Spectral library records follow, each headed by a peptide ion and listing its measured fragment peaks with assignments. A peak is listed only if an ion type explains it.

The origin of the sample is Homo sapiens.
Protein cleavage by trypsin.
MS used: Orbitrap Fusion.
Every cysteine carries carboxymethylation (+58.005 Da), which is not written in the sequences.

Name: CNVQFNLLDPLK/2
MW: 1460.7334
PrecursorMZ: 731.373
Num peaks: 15
120.08 15 imm. F
129.10 15 y1-H2O
130.09 39 y1-NH3
134.03 21 a1
147.11 17 y1
228.14 18 internal-VQ
258.06 13 b2-H2O
259.04 14 b2-NH3
276.07 100 b2
357.25 79 y3
375.14 32 b3
472.28 21 y4
585.36 20 y5
812.49 25 y7
959.57 62 y8
ID confidence: 99%

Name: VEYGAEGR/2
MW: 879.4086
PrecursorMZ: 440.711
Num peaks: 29
112.09 4 imm. R-NH3
129.07 4 internal-GA
136.08 30 imm. Y
157.11 2 y1-H2O
158.09 7 y1-NH3
175.12 23 y1
193.10 2 internal-YG-CO
201.12 56 a2
211.11 9 b2-H2O
215.12 3 y2-NH3
221.09 4 internal-YG
229.12 26 b2
232.14 19 y2
258.11 2 internal-GAE
265.12 7 internal-EY-CO
275.10 2 internal-EY-H2O
292.13 4 internal-YGA
293.11 3 internal-EY
326.66 2 y6^2+
343.17 4 y3-H2O
344.16 3 y3-NH3
361.19 8 y3
432.22 9 y4
472.22 2 y5-NH3
489.25 46 y5
635.29 4 y6-NH3
652.31 100 y6
763.35 4 y7-H2O
781.36 23 y7
ID confidence: 99%

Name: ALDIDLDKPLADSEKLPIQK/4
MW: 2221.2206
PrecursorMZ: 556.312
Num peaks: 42
129.10 38 y1-H2O
130.09 6 y1-NH3
147.11 11 y1
157.13 100 a2
183.15 7 internal-PL-CO
185.13 26 b2
201.12 85 internal-LD-CO
211.14 7 internal-PL
229.12 31 internal-LD
244.13 10 internal-DK
257.16 6 y2-H2O
258.15 10 y2-NH3
275.17 8 y2
300.16 11 b3
339.20 8 internal-PIQ
344.15 29 internal-DID
397.21 4 internal-PLAD
457.23 6 internal-LDID
471.79 7 y8^2+
485.31 31 y4
527.97 3 y14^3+
564.81 3 y10^2+
598.39 11 y5
604.01 12 y16^3+
604.34 20 y16^3+ iso1
621.36 4 y11^2+
641.70 12 y17^3+
669.89 25 y12^2+
680.05 33 y18^3+
680.38 46 y18^3+ iso1
717.74 6 y19^3+
725.43 3 y13-NH3^2+
726.50 5 y6
733.94 16 y13^2+
791.45 18 y14^2+
847.99 11 y15^2+
896.99 7 y16-NH3^2+
905.51 32 y16^2+
942.57 5 y8
1057.59 5 y9
1128.63 4 y10
1338.78 10 y12
ID confidence: 99%

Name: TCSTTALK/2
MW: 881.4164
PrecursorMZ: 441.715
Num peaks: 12
129.10 48 y1-H2O
130.09 33 y1-NH3
147.11 52 y1
235.07 100 a2
260.20 28 y2
263.07 16 b2
331.23 16 y3
361.17 12 internal-STTA
432.28 12 y4
533.33 16 y5
620.36 76 y6
781.37 19 y7
ID confidence: 99%

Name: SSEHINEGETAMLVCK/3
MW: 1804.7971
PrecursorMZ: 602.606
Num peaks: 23
110.07 44 imm. H
129.10 78 y1-H2O
130.09 29 y1-NH3
147.11 49 y1
290.12 15 y2-H2O
308.13 96 y2
316.17 16 internal-AML
326.17 17 y5^2+
380.20 14 internal-EHI
407.20 60 y3
441.18 43 b4
520.28 64 y4
526.26 19 a5
533.73 17 b10-H2O^2+
534.23 14 b10-NH3^2+
554.26 45 b5
651.32 100 y5
668.31 41 b6
722.36 86 y6
797.35 35 b7
823.41 72 y7
854.37 39 b8
983.41 39 b9
ID confidence: 99%